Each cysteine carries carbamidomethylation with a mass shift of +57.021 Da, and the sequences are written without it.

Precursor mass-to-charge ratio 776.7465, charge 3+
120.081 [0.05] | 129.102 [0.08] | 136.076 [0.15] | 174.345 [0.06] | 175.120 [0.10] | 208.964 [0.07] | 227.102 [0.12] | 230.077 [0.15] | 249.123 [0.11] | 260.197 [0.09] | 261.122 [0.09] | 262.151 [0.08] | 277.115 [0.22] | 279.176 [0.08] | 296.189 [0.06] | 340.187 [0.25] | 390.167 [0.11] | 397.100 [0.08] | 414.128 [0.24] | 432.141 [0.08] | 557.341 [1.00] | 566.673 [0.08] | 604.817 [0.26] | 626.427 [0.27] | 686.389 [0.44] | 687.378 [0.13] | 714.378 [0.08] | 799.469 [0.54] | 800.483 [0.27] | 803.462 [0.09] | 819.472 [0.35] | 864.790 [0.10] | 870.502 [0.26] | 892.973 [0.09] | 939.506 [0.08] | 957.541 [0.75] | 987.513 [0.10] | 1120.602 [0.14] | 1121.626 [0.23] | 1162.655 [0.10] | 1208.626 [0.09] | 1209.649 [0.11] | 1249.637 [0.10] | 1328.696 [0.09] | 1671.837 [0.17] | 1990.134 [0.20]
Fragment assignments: 136.076 is Imm-Y, 175.120 is y1, 227.102 is int PE, 261.122 is int PY, 262.151 is y2, 279.176 is y5 2+, 340.187 is int LPE, 390.167 is int PYE, 557.341 is y5, 604.817 is b10 2+, 686.389 is y6, 799.469 is y7, 819.472 is b7, 870.502 is y8, 957.541 is y9, 1120.602 is y10, 1208.626 is b10, 1249.637 is y11
Matches: {"KHTLPELPYEYSALEPVVSR": "99%"}
PTMs: none
Chemical formula: C107H166N26O32
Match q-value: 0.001
Protein: Superoxide dismutase (LOC113508859, A0A7E5X3N0)
Species: Trichoplusia ni
Peptide ends: one end was not made by the enzyme
Residues the ladder does not order: K1-L7, P8-Y9, P16-V18

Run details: Species in the dataset: Spodoptera frugiperda and Trichoplusia ni. The sample: strain: High Five; material: cells; extract: tryptic peptides, high pH reversed-phase prefractionated; method: MaxQuant Andromeda peak list, HCD FTMS. enzyme=trypsin. Charge deconvolution was applied to those fragments whose charge was readable.